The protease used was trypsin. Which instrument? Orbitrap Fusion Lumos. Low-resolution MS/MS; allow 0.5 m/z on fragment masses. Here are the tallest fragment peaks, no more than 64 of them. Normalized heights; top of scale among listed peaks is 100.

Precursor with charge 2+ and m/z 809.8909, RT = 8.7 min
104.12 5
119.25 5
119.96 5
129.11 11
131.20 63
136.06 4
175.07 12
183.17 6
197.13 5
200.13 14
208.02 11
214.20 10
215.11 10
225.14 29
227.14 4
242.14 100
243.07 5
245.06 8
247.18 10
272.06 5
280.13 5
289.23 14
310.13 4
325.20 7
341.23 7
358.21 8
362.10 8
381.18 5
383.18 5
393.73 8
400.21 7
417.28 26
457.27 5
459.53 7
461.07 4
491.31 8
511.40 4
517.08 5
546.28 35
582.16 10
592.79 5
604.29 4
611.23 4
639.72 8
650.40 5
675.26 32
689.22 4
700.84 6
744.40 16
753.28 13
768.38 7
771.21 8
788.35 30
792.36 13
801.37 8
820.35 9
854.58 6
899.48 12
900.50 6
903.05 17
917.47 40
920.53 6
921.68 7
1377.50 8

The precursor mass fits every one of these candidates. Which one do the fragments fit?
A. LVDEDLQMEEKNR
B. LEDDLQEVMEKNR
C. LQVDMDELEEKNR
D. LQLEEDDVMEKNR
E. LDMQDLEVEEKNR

C, LQVDMDELEEKNR. Matching the b and y ions to the spectrum gives 8 for A, 9 for B, 16 for C, 8 for D and 7 for E.

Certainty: almost certain, 99%
Fragment ions: y1 +R = 175.07, y2 +N = 289.23, y3 +K = 417.28, y4 +E = 546.28, y5 +E = 675.26, y6 +L = 788.35, y7 +E = 917.47, y9(2+) +MD = 582.16, y10(2+) +D = 639.72, y11 +V = 1377.50, y11(2+) = 689.22, y12(2+) +Q = 753.28, b2 +LQ = 242.14, b3 +V = 341.23, y2-17 = 272.06, y3-17 = 400.21, y7-18 = 899.48, y12-18(2+) = 744.40, b2-17 = 225.14, a2 = 214.20, immonium M = 104.12